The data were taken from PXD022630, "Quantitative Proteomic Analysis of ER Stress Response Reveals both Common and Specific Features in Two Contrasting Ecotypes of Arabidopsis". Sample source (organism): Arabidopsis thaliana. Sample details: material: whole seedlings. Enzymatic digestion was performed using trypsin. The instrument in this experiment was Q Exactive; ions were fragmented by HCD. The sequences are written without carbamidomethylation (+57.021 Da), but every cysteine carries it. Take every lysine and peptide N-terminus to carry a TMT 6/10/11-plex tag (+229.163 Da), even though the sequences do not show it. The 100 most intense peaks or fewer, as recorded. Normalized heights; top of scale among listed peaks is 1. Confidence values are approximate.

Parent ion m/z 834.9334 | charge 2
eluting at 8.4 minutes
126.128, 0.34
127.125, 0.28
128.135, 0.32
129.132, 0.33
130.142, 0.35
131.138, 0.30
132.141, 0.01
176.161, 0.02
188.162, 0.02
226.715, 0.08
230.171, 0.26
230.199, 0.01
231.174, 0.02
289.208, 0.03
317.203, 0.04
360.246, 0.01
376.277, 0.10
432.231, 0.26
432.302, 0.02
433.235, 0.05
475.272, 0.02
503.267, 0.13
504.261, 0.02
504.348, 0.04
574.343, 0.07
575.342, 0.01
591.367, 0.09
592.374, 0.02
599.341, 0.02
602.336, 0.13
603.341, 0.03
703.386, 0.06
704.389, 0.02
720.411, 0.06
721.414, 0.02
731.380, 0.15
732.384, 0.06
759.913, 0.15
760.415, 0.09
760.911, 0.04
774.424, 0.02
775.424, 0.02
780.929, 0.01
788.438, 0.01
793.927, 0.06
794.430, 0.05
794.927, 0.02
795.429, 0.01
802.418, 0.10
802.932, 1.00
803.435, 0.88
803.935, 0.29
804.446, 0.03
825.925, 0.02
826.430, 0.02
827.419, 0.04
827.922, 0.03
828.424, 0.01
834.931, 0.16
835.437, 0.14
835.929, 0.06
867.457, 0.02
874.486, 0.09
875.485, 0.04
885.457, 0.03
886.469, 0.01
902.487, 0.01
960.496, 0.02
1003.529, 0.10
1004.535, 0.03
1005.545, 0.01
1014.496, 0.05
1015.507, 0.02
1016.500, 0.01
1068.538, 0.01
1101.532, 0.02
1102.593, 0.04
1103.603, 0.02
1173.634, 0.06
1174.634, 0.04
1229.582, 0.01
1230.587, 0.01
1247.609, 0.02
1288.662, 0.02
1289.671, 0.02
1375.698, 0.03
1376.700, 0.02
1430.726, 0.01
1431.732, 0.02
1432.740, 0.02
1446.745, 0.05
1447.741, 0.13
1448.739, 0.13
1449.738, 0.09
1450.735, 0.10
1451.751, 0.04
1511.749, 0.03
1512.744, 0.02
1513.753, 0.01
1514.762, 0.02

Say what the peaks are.
376.277 = y1 +K; 591.367 = y3 +SQ; 720.411 = y4 +E; 317.203 = b1 +S; 432.231 = b2 +D; 503.267 = b3 +A; 602.336 = b4 +V; 731.380 = b5 +E; 802.418 = b6 +A; 574.343 = y3-NH3; 703.386 = y4-NH3; 874.486 = y6-CH4SO; 1003.529 = y7-CH4SO; 1102.593 = y8-CH4SO; 1173.634 = y9-CH4SO; 1288.662 = y10-CH4SO; 885.457 = b7-CH4SO; 1014.496 = b8-CH4SO; 1101.532 = b9-CH4SO; 1229.582 = b10-CH4SO; 289.208 = a1; 475.272 = a3; 774.424 = a6; 802.932 = precursor-CH4SO(2+); 825.925 = precursor-H2O(2+); 834.931 = precursor(2+); 230.171 = whole tag; 126.128 = reporter ion; 127.125 = reporter ion; 128.135 = reporter ion; 129.132 = reporter ion; 130.142 = reporter ion; 131.138 = reporter ion; 132.141 = reporter ion M+1; 231.174 = whole tag M+1; 433.235 = b2 M+1; 575.342 = y3-NH3 M+1; 592.374 = y3 M+1; 603.341 = b4 M+1; 704.389 = y4-NH3 M+1; 721.414 = y4 M+1; 732.384 = b5 M+1; 775.424 = a6 M+1; 803.435 = precursor-CH4SO(2+) M+1; 803.935 = precursor-CH4SO(2+) M+2; 804.446 = precursor-CH4SO(2+) M+3; 826.430 = precursor-H2O(2+) M+1; 835.437 = precursor(2+) M+1; 835.929 = precursor(2+) M+2; 875.485 = y6-CH4SO M+1; 886.469 = b7-CH4SO M+1; 1004.535 = y7-CH4SO M+1; 1005.545 = y7-CH4SO M+2; 1015.507 = b8-CH4SO M+1; 1016.500 = b8-CH4SO M+2; 1103.603 = y8-CH4SO M+1; 1174.634 = y9-CH4SO M+1; 1230.587 = b10-CH4SO M+1; 1289.671 = y10-CH4SO M+1

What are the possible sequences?
SDAVEAM[Oxidation]ESQK [0.99]

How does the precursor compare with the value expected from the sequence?
Computed m/z 834.9294, giving +4.8 ppm error.

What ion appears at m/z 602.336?
The peak at m/z 602.336 is the ion b4, which here means the first 4 residues (SDAV), charge 1+.

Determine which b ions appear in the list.
b1, b2, b3, b4, b5 and b6.